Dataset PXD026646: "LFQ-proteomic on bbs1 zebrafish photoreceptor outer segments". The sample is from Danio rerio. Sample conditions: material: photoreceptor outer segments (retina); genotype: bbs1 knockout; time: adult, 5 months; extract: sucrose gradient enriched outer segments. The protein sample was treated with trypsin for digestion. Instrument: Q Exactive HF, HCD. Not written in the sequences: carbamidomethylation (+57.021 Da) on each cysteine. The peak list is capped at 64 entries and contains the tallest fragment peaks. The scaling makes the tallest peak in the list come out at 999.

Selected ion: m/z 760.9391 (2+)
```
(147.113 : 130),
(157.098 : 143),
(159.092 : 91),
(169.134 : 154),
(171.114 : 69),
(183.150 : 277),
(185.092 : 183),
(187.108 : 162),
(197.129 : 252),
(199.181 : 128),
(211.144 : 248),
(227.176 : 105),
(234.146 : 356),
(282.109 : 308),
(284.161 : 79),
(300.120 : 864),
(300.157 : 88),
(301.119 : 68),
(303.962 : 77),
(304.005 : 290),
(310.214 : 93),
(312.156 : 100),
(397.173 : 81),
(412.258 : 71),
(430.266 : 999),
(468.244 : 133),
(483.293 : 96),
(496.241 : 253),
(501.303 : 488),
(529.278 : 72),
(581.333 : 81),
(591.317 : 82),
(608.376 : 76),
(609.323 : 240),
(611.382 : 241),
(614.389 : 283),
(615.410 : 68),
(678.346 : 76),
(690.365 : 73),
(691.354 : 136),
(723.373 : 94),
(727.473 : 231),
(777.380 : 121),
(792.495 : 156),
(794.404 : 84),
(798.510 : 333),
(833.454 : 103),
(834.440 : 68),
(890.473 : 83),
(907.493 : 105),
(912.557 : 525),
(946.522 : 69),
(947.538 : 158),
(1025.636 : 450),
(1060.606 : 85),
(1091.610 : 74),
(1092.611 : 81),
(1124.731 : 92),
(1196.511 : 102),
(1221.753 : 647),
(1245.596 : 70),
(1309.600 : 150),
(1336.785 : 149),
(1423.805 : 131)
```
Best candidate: PSDPVLNALLAPVSK (confidence 99%)
Mods: none
Molecular formula: C69H117N17O21
Theoretical neutral mass: 1519.8610 Da
Precursor mass error: +1.7 ppm
Intensity explained: 78%
Bonds covered: 13 of 14
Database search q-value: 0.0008
From protein: Adenylyl cyclase-associated protein (cap1, Q6YBS2)
Taxon: Danio rerio
Order not fixed by the main ion series: P12-V13
Fragment matches: {"147.113": "y1", "234.146": "y2", "430.266": "y4", "501.303": "y5", "614.389": "y6", "727.473": "y7", "798.510": "y8", "912.557": "y9", "1025.636": "y10", "1221.753": "y12", "611.382": "y12(2+)", "1336.785": "y13", "1423.805": "y14", "185.092": "b2", "300.120": "b3", "397.173": "b4", "496.241": "b5", "609.323": "b6", "723.373": "b7", "794.404": "b8", "907.493": "b9", "1091.610": "b11", "412.258": "y4-H2O", "483.293": "y5-H2O", "282.109": "b3-H2O", "591.317": "b6-H2O", "777.380": "b8-NH3", "890.473": "b9-NH3", "157.098": "a2", "468.244": "a5", "581.333": "a6", "169.134": "int PV-CO", "187.108": "int VS", "197.129": "int PV", "199.181": "int LL-CO", "227.176": "int LL", "284.161": "int PVS", "310.214": "int PVL", "312.156": "int DPV", "608.376": "int PVLNAL", "1092.611": "b11 M+1"}